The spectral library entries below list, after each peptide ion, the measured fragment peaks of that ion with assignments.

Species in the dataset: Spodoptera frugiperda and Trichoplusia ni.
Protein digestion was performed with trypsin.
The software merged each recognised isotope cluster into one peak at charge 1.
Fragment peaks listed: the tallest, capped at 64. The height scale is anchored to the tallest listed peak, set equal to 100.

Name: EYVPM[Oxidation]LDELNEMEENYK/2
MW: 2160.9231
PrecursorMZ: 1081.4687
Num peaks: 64
120.081 11
129.103 22 y1-H2O
130.087 11 y1-NH3
136.076 25 imm Y
141.102 6
147.113 21 y1
153.102 30
175.119 8
181.097 25
183.056 25
186.124 19
201.105 10
214.119 18
229.100 13
233.132 8
244.093 10 internal NE
245.096 92 internal PM[Oxidation]
247.109 17
250.119 9
265.119 100 a2
275.103 28 b2-H2O
293.113 88 b2
294.181 6
310.176 25 y2
313.165 10
327.202 7
346.178 7
358.181 21 internal PM[Oxidation]L
407.196 7 y3-NH3
409.209 17
424.219 24 y3
473.207 35 internal PM[Oxidation]LD
509.200 7
535.252 7 y4-H2O
538.255 8
553.263 23 y4
556.234 7
602.249 18 internal PM[Oxidation]LDE
629.326 7
682.304 23 y5
715.342 7
721.355 6
813.344 23 y6
829.364 7
867.510 8
924.375 7 y7-H2O
942.384 17 y7
958.412 9
1018.524 8
1056.429 39 y8
1169.518 19 y9
1278.728 9
1280.547 7 y10-H2O
1298.558 25 y10
1386.726 8
1397.583 7
1413.585 29 y11
1526.669 32 y12
1533.836 7
1688.738 7
1706.756 38 y14-CH4SO
1706.770 26
1770.753 37 y14
1770.768 10
Estimated probability: 0.99

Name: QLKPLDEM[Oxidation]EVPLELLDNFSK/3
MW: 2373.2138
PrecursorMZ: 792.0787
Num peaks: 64
110.072 8
120.081 42 imm F
129.102 51 y1-H2O
130.087 8 y1-NH3
136.076 20
147.113 16 y1
175.119 17
183.056 9
183.113 13
183.149 42 internal PL-CO
197.129 15 internal VP
201.124 12 internal LD-CO
211.144 28 internal PL
214.155 15 a2
215.139 7 internal LE-CO
217.134 10
224.140 9 b2-H2O
229.118 8 internal LD
234.145 12 y2
242.150 9 b2
243.080 11
243.133 9 internal LE
254.150 8
259.074 9 internal EM[Oxidation]-H2O
262.118 11 internal NF
277.086 17 internal EM[Oxidation]
300.101 8
304.162 19
326.171 13 internal PLD
340.187 34 internal PLE
453.272 18 internal PLEL
495.257 21 y4
545.273 43
557.367 10
563.355 9 b5-NH3
602.250 8 internal PLDEM[Oxidation]
610.284 27 y5
678.386 10 b6-NH3
681.384 10 internal PLELLD
723.366 18 y6
731.287 12 internal PLDEM[Oxidation]E
806.440 8 b7-H2O
807.428 8 b7-NH3
808.384 10
824.451 13 b7
830.362 8
836.452 21 y7
859.383 9
889.479 17
947.482 10 y8-H2O
952.480 8
953.475 19 b8-H2O
965.495 30 y8
1010.446 23
1018.516 19
1054.517 8
1078.576 16 y9
1082.520 34 b9-H2O
1083.509 9 b9-NH3
1099.542 10
1123.530 15
1158.608 13 y10-NH3
1175.630 100 y10
1196.602 16
Estimated probability: 0.99

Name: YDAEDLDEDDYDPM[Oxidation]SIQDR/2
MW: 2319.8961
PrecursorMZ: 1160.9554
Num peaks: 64
136.076 39 imm Y
159.077 5 internal DA-CO
173.092 5 internal AE-CO
175.119 45 y1
187.071 12 internal DA
201.087 20 internal AE
201.123 8 internal SI
227.066 3 internal ED-H2O
229.118 10 internal DL
233.092 14
245.076 17 internal ED
251.103 17 a2
279.098 69 b2
290.146 14 y2
298.104 5 internal DAE-H2O
316.114 42 internal DAE
332.126 3 b3-H2O
340.150 5 internal EDL-H2O
344.146 8 internal DLD
347.159 5
350.134 31 b3
358.160 5 internal EDL
360.103 5 internal DED
392.182 4
394.123 5 internal DDY
401.181 4 y3-NH3
413.130 4
414.271 9
418.204 44 y3
431.141 17 internal DAED
451.182 5 a4
455.176 6
461.164 3 b4-H2O
473.188 5 internal EDLD
475.131 4 internal DEDD
479.176 9 b4
505.156 3
507.209 3
516.231 3
526.216 4
531.289 11 y4
544.225 9
549.183 3
576.193 9 b5-H2O
594.204 14 b5
618.321 17 y5
662.269 4
770.387 4
781.387 4
798.410 100 y7-CH4SO
844.393 6 y7-H2O
862.408 66 y7
913.437 9 y8-CH4SO
977.436 10 y8
1076.500 8 y9-CH4SO
1140.499 6 y9
1191.527 8 y10-CH4SO
1255.525 5 y10
1306.554 8 y11-CH4SO
1370.553 6 y11
1435.597 7 y12-CH4SO
1499.596 4 y12
1550.623 11 y13-CH4SO
1614.622 6 y13
Estimated probability: 0.99

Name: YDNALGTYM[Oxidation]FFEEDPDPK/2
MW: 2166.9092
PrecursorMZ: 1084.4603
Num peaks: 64
110.072 7
120.081 5 imm F
129.102 22 y1-H2O
130.086 4 y1-NH3
136.076 44 imm Y
147.113 10 y1
158.092 8 internal NA-CO
175.119 4
186.088 9 internal NA
213.087 8 internal DP
226.155 14 y2-H2O
230.078 11 internal DN
240.135 4
244.166 100 y2
251.103 5 a2
272.173 5
277.117 5 internal FE
279.098 19 b2
299.171 6 internal NAL
301.115 22 internal DNA
311.105 5 internal YM[Oxidation]
324.155 6
329.109 5
347.156 6
376.220 4
393.140 34 b3
395.191 5
410.178 8
414.203 4
419.156 9
436.183 10 a4
456.246 45 y4
464.177 21 b4
510.220 9
521.189 5 internal FEED
523.263 11
532.240 14
549.266 4
571.280 6
616.251 4
622.333 6
668.254 5
688.328 7
700.308 10 y6
719.347 6
733.270 5
737.349 9
737.357 25
752.324 8
801.408 4
818.419 4
829.358 6 y7
836.427 17
865.397 7
949.513 16
976.427 7 y8
1123.498 7 y9
1141.597 4
1206.540 6 y10-CH4SO
1369.597 5 y11-CH4SO
1527.665 9 y13-CH4SO
1591.666 4 y13
1605.745 4
2194.075 5
Estimated probability: 0.99

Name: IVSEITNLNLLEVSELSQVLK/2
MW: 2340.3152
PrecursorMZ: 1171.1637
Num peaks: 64
129.102 17 y1-H2O
147.113 26 y1
185.165 79 a2
213.159 86 b2
215.139 17 internal IT
216.097 31 internal TN
217.082 82 internal SE
228.135 26 internal NL
243.134 20 internal EI
260.197 33 y2
282.181 23 b3-H2O
298.140 34 internal VSE-H2O
300.192 28 b3
312.154 20 internal SEI-H2O
315.166 17 internal SQV
316.150 23 internal VSE
329.181 29 internal ITN
330.165 65 internal SEI
341.218 15 internal LNL
359.266 21 y3
383.230 13
401.238 21 a4
411.224 63 b4-H2O
413.204 22
428.250 14 internal LSQV
429.235 81 b4
431.215 19 internal SEIT
443.252 14
455.263 15 internal NLNL
487.327 22 y4
512.272 25
527.248 17
539.274 40
542.320 17 b5
556.311 16
557.302 13
574.356 86 y5
609.292 14
626.318 17
640.331 15
641.323 18
644.325 18
652.369 14
658.339 27
687.441 41 y6
722.371 17
739.394 17 b7-H2O
740.391 17 b7-NH3
757.407 28 b7
816.486 22 y7
870.501 25 b8
903.513 97 y8
967.515 17 b9-NH3
985.515 19
1002.582 62 y9
1073.498 20
1097.613 23 b10
1131.625 95 y10
1244.711 100 y11
1357.816 25
1471.837 92 y13
1584.927 28 y14
1699.972 20
1800.023 42 y16
Estimated probability: 0.99